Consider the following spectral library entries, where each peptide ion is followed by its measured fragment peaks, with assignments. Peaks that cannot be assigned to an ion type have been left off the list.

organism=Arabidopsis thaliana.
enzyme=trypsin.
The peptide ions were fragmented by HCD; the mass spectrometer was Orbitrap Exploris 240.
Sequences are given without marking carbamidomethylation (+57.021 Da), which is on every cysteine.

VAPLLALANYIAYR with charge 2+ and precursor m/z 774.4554
MZ: 136.076 RelativeIntensity: 31 label: immonium Y
MZ: 143.119 RelativeIntensity: 18 label: a2
MZ: 171.114 RelativeIntensity: 18 label: b2
MZ: 175.119 RelativeIntensity: 25 label: y1
MZ: 268.168 RelativeIntensity: 25 label: b3
MZ: 324.230 RelativeIntensity: 33 label: internal PLL
MZ: 395.268 RelativeIntensity: 37 label: internal APLL
MZ: 409.221 RelativeIntensity: 17 label: y3
MZ: 799.414 RelativeIntensity: 35 label: y6
MZ: 870.448 RelativeIntensity: 74 label: y7
MZ: 983.536 RelativeIntensity: 65 label: y8
MZ: 1054.573 RelativeIntensity: 100 label: y9
MZ: 1167.658 RelativeIntensity: 73 label: y10
MZ: 1280.740 RelativeIntensity: 17 label: y11
Reliability: 99%